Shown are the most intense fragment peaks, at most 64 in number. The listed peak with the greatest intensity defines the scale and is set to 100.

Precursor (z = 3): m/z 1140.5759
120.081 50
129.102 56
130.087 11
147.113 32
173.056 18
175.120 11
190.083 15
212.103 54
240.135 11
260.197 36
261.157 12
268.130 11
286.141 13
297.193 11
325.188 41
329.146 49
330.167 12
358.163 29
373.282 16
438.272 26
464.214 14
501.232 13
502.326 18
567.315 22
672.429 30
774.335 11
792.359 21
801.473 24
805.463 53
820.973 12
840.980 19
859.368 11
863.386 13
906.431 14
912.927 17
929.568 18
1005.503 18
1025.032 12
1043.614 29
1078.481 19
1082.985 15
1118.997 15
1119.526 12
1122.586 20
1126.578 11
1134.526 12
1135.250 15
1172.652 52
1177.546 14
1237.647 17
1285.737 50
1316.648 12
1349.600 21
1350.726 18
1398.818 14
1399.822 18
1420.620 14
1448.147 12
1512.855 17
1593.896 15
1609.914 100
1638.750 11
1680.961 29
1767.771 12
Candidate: KAKYGKDATN(deam)VGDEGGFAPNILENNEALELLK
Est. probability: 15%
Other candidates: KAKYGKDATNVGDEGGFAPN(deam)ILENNEALELLK (15%); KAKYGKDATNVGDEGGFAPNILEN(deam)NEALELLK (10%); KAKYGKDATNVGDEGGFAPNILENN(deam)EALELLK (10%)
The peaks do not settle the modification site.
Precursor neutral mass: 3418.706 Da
Fragment annotation, assuming the first:
m/z 120.081: immonium F
m/z 129.102: y(1)-H2O
m/z 130.087: y(1)-NH3
m/z 147.113: y(1)
m/z 260.197: y(2)
m/z 373.282: y(3)
m/z 502.326: y(4)

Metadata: Species of origin: Homo sapiens. Sample details: clinical group: histologically normal; time: adult; material: natural killer cells; extract: basic reversed-phase peptide fractionation; method: basic reversed-phase fractionation, LTQ Orbitrap Elite; fraction: 08. The spectra were recorded with HCD fragmentation.